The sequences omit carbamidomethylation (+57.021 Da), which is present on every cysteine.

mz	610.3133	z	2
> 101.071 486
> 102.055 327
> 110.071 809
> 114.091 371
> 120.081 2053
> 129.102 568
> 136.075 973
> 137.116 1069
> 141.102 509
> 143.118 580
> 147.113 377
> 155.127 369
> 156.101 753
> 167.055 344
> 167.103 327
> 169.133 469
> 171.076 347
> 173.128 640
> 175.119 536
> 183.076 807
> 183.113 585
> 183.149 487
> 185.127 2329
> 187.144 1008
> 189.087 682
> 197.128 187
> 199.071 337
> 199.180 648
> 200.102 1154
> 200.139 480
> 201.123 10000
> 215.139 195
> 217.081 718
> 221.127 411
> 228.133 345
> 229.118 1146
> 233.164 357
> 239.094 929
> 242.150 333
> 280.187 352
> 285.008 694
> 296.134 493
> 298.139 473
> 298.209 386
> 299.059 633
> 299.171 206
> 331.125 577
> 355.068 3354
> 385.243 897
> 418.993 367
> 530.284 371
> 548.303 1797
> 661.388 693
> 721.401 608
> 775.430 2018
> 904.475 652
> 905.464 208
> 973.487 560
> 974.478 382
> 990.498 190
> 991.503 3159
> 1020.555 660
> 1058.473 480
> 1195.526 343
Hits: {"DISENLYSLR[Label:13C(6)15N(4)]": "99%"}
Theoretical neutral mass: 1218.6120 Da | Matched intensity: 52% | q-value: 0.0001 | Source protein: Bifunctional 3'-5' exonuclease/ATP-dependent helicase WRN (WRN, Q14191) | Stretches of unproven order: D1-I2
Ion assignments: 201.123 is a2, 991.503 is y8, 185.127 is y1, 775.430 is y6, 548.303 is y4, 229.118 is b2, 136.075 is immonium Y, 385.243 is y3, 217.081 is int. SE, 661.388 is y5, 189.087 is int. SE-CO, 904.475 is y7, 331.125 is int. SEN, 973.487 is y8-H2O, 200.139 is int. NL-CO, 298.139 is b3-H2O, 298.209 is y2, 974.478 is y8-NH3, 228.133 is int. NL, 199.071 is int. SE-H2O, 102.055 is immonium E

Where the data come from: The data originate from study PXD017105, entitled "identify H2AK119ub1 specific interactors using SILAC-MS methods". This one is from Homo sapiens. Sample conditions: strain: HEK293T; material: nuclear extract pull-down; extract: mononucleosome pull-down, in-gel digest; bait: H2AK119ub1 mononucleosome and unmodified H2A mononucleosome mixed. enzyme=trypsin. The fragmentation method was HCD, and the measurements were made on Q Exactive.